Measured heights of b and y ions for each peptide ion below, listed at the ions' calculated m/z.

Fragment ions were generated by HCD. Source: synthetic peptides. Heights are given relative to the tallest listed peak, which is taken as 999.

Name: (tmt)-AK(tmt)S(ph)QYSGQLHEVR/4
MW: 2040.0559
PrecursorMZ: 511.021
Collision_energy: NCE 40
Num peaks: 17
175.12 999 y1
270.65 669 y4^2
274.19 659 y2
301.21 110 b1
327.19 120 y5^2
329.74 190 b2^2
403.23 669 y3
419.73 40 y7^2
477.26 70 b4^2
540.29 919 y4
558.80 120 b5^2
630.82 50 b7^2
653.37 350 y5
694.85 130 b8^2
781.43 40 y6
838.45 110 y7
925.48 120 y8

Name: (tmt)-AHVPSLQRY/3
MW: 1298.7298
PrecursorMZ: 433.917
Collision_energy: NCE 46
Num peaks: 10
182.08 30 y1
219.64 30 b2^2
301.21 999 b1
338.18 30 y2
438.27 529 b2
466.24 40 y3
537.33 30 b3
579.32 60 y4
666.36 200 y5
763.41 70 y6

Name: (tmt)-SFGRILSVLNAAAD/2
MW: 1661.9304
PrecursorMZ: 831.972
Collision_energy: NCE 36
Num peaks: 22
134.04 30 y1
205.08 90 y2
276.12 20 y3
317.20 40 b1
464.27 20 b2
495.80 60 b7^2
545.33 120 b8^2
601.88 240 b9^2
658.90 999 b10^2
677.39 20 b4
694.42 859 b11^2
729.94 669 b12^2
765.45 190 b13^2
790.48 10 b5
903.56 20 b6
990.59 20 b7
1089.66 50 b8
1199.67 10 y12
1202.75 50 b9
1316.79 50 b10
1346.74 10 y13
1387.83 20 b11

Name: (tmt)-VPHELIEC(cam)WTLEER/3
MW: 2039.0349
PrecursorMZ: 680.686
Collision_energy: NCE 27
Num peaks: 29
175.12 40 y1
282.18 180 b3^2
304.16 100 y2
329.24 50 b1
346.70 919 b4^2
403.24 999 b5^2
426.29 20 b2
433.20 70 y3
459.78 310 b6^2
497.23 40 y7^2
524.31 330 b7^2
546.29 90 y4
561.75 10 y8^2
563.35 90 b3
604.32 170 b8^2
618.29 10 y9^2
647.34 180 y5
692.39 60 b4
697.36 40 b9^2
747.88 30 b10^2
805.48 40 b5
833.42 130 y6
868.95 30 b12^2
918.56 20 b6
993.45 150 y7
1047.60 20 b7
1122.49 200 y8
1235.57 80 y9
1348.66 30 y10

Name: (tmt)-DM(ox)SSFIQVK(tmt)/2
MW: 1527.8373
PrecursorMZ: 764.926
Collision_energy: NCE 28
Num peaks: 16
345.20 380 b1
376.28 999 y1
475.34 420 y2
492.23 120 b2
579.26 100 b3
603.40 500 y3
666.30 70 b4
716.49 300 y4
813.37 180 b5
863.56 140 y5
926.45 250 b6
950.59 160 y6
1037.62 160 y7
1054.51 170 b7
1153.58 150 b8
1184.65 70 y8

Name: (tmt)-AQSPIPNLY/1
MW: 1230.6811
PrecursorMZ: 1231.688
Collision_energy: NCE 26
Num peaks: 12
301.21 20 b1
429.27 70 b2
506.26 130 y4
516.30 200 b3
613.35 20 b4
716.40 70 y6
726.43 999 b5
803.43 40 y7
823.49 10 b6
931.49 30 y8
937.53 130 b7
1050.61 280 b8

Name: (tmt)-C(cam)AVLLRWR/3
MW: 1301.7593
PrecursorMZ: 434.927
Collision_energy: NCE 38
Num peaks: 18
175.12 470 y1
259.15 20 y3^2
315.70 50 y4^2
361.20 290 y2
372.24 50 y5^2
390.20 609 b1
421.77 60 y6^2
457.29 180 y7^2
461.24 999 b2
471.79 190 b6^2
517.30 30 y3
560.31 619 b3
630.38 40 y4
673.39 170 b4
743.47 40 y5
786.47 30 b5
842.54 10 y6
913.57 30 y7

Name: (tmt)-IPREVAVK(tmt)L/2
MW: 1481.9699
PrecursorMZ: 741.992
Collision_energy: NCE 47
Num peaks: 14
343.25 999 b1
440.31 30 b2
489.36 250 y2
570.87 120 y8^2
588.43 150 y3
596.41 110 b3
659.47 160 y4
725.45 80 b4
758.53 80 y5
824.52 50 b5
887.58 50 y6
895.56 70 b6
994.62 60 b7
1140.73 90 y8